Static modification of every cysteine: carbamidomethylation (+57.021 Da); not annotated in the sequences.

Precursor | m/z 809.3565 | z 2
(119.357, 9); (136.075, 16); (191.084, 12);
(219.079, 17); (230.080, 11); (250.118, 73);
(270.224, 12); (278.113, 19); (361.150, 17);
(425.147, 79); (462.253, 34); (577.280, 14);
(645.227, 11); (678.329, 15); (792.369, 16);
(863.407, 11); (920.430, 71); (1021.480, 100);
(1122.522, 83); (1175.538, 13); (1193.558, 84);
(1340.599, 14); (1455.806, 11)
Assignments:
  462.253 y4
  577.280 y5 +D
  678.329 y6 +T
  792.369 y7 +N
  863.407 y8 +A
  920.430 y9 +G
  1021.480 y10 +T
  1122.522 y11 +T
  1193.558 y12 +A
  1340.599 y13 +M[+15.9949]
  278.113 b2 +NY
  425.147 b3 +M[+15.9949]
  1175.538 y12-H2O
  361.150 b3-CH4SO
  250.118 a2
  191.084 M[+15.9949]A-CO internal
  219.079 M[+15.9949]A internal
  136.075 imm. Y
Likeliest peptide: NYM[+15.9949]ATTGANTDSVEK
Probability correct: 0.99
Also possible: -
PTMs: oxidation on M3
Molecular formula: C65H104N18O28S
Matched intensity: 93%
Backbone bonds with an ion: 10 of 14
Protein match: Lipoprotein (NAMH_0979, B9L9S1)
Position in protein: 99-113
Precursor neutral mass: 1616.698 Da
Order taken from the database: N1-Y2, S12-K15

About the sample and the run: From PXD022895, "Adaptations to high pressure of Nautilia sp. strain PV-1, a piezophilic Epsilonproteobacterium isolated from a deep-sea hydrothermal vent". In terms of species, the sample is from Nautilia sp. PV-1. Experimental condition: strain: PV-1; material: cells; genome: NZ_CP026530. Protein cleavage by trypsin. Instrument for these spectra: Q Exactive HF.